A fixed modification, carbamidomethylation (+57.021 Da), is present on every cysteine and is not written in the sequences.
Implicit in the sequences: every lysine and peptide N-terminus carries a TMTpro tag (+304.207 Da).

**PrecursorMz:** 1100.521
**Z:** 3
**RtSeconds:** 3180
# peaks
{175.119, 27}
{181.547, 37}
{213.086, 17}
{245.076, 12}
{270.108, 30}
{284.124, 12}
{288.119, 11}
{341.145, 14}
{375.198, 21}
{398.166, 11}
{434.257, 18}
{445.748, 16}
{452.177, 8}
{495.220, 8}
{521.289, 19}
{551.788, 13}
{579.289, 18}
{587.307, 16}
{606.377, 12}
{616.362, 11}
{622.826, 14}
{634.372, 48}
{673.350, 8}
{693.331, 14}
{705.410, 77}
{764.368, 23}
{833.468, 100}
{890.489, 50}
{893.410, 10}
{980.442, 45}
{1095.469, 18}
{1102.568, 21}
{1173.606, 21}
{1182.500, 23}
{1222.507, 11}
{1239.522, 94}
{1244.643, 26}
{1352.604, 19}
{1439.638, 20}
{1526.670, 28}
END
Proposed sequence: ESLAQGPDAATADELSSLGSDSEANGFAER
Conf.: 0.99
Monoisotopic mass: 3298.5398 Da; Intensity explained: 87%; Backbone bonds with an ion: 22 of 29; Species: Mus musculus; Measured neutral mass: 3298.541 Da; Stretches of unproven order: P7-D8, T11-L15, G26-F27, A28-E29
Annotation: 175.119 = y_1, 213.086 = int PD, 245.076 = int DE, 270.108 = int GPD, 284.124 = int PDA, 288.119 = int TAD, 341.145 = int GPDA, 375.198 = y_3, 398.166 = int QGPD, 434.257 = b_1, 521.289 = b_2, 579.289 = y_5, 606.377 = a_3, 616.362 = b_3-H2O, 634.372 = b_3, 693.331 = y_6, 705.410 = b_4, 764.368 = y_7, 833.468 = b_5, 890.489 = b_6, 893.410 = y_8, 980.442 = y_9, 1095.469 = y_10, 1102.568 = b_8, 1173.606 = b_9, 1182.500 = y_11, 1239.522 = y_12, 1244.643 = b_10, 1352.604 = y_13, 1439.638 = y_14, 1526.670 = y_15

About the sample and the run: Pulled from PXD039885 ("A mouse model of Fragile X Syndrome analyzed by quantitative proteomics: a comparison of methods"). This sample is of Mus musculus origin. Recorded for this sample: material: cerebellum; tmt mix: wild type and Fmr1 knockout. Peptides were generated by digestion with trypsin. Fragmentation: HCD; instrument: Orbitrap Eclipse.